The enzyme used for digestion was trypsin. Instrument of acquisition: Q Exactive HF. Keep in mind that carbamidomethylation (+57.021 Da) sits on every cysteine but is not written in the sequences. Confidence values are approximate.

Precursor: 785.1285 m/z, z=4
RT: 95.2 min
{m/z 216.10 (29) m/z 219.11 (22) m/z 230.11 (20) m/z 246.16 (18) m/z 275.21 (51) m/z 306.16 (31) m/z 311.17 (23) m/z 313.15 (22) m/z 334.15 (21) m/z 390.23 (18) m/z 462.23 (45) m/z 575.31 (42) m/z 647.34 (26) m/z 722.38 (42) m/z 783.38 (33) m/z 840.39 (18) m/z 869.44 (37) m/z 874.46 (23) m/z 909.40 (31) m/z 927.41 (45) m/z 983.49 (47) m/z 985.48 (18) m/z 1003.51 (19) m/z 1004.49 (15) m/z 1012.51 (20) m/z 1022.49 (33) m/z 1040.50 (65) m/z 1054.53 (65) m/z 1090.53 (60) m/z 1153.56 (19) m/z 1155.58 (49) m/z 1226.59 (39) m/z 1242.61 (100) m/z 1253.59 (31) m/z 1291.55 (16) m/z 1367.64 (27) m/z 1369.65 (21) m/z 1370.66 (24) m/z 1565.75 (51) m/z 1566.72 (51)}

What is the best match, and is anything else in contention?
LGTTQSHDSIWFAQPTNYSENIQEDKK
Posterior probability: 99%

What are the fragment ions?
int(QS) at 216.10, int(FA) at 219.11, int(TQ) at 230.11, y2+ at 275.21, int(WF-CO) at 306.16, int(PTN) at 313.15, int(WF) at 334.15, y3+ at 390.23, y5+ at 647.34, y13++ at 783.38, b8+ at 840.39, y7+ at 874.46, b9-H2O+ at 909.40, b9+ at 927.41, y8-H2O+ at 985.48, y8+ at 1003.51, a10+ at 1012.51, b10-H2O+ at 1022.49, b10+ at 1040.50, y9+ at 1090.53, b11+ at 1226.59, y10+ at 1253.59, y11+ at 1367.64, y13+ at 1565.75
Another precursor seems to contribute: VTQSTANFFISEAR [z=2] - y2+ at 246.16, y4+ at 462.23, y5+ at 575.31, y6+ at 722.38, y7+ at 869.44, y8+ at 983.49, y9+ at 1054.53, y10+ at 1155.58, y11+ at 1242.61, y12+ at 1370.66